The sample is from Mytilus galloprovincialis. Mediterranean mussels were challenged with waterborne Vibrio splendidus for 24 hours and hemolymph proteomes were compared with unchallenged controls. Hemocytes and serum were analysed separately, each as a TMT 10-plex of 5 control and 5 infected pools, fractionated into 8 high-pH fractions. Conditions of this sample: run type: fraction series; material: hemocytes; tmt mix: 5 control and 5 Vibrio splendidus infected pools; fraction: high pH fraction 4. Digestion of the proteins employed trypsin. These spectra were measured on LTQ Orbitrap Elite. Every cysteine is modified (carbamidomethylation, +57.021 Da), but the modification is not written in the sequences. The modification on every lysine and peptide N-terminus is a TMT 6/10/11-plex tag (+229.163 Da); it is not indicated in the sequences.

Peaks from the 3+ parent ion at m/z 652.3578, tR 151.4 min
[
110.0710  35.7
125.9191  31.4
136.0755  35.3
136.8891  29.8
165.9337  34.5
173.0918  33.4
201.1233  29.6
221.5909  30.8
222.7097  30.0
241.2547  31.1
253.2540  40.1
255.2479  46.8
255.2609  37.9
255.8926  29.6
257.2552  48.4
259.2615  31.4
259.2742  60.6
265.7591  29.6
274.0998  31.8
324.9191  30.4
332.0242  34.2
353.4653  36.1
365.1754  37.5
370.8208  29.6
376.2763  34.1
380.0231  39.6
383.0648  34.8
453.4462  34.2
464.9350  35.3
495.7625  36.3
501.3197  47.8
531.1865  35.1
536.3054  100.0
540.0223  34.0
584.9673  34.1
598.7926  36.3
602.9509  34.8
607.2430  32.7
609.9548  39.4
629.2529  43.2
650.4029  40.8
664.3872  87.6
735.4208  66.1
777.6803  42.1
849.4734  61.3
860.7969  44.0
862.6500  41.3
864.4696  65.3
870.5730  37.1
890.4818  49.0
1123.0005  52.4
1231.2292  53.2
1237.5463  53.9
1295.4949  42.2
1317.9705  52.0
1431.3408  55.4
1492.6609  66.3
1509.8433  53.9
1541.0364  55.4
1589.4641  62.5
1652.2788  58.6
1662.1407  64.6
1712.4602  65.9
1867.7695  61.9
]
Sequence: AVTYAEELAELCK
Certainty: firm
Modified residues: only the fixed ones
Molecular formula: C81[13C]8H145N17[15N]2O27S
Intensity explained: 18%
Bond coverage: 7 of 12
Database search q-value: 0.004
Source protein: Signal recognition particle subunit SRP68 (MGAL_10B033792, A0A8B6H4W1)
Organism: Mytilus galloprovincialis
Observed mass: 1954.052 Da
Fragment annotation: y1 +K at 376.2763 | y2 +C at 536.3054 | y5 +AEL at 849.4734 | b3 +AVT at 501.3197 | b4 +Y at 664.3872 | b5 +A at 735.4208 | b6 +E at 864.4696 | immonium Y at 136.0755